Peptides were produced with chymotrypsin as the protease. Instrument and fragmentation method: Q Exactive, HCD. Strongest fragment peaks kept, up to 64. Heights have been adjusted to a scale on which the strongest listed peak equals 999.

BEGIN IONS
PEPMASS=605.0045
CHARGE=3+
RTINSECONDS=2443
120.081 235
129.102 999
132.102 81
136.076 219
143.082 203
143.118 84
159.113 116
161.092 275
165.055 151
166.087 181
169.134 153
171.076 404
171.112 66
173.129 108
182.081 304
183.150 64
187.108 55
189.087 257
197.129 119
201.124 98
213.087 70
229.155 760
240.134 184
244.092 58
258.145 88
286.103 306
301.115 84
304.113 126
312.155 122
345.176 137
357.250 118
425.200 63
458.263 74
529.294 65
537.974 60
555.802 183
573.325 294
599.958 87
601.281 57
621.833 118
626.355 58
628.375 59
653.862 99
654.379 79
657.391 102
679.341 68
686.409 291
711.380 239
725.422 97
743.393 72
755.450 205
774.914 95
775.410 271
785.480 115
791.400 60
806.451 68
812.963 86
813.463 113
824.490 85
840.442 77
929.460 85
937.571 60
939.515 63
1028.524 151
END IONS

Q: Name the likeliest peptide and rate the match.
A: STDPVTAKEVVLSEKPL, probability 0.99

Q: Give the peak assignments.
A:
- 132.102: y1
- 161.092: a2
- 171.076: b2-H2O
- 189.087: b2
- 229.155: y2
- 286.103: b3-H2O
- 304.113: b3
- 312.155: internal DPV
- 345.176: internal SEK
- 357.250: y3
- 458.263: internal LSEK
- 573.325: y5
- 601.281: b6
- 626.355: internal PVTAKE
- 657.391: y12²⁺
- 686.409: y6
- 755.450: y14²⁺
- 785.480: y7
- 812.963: y15²⁺
- 813.463: y15²⁺ 13C
- 929.460: b9
- 1028.524: b10

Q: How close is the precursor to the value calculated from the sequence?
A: Referenced to the computed m/z of 605.0033, the error is +2.0 ppm.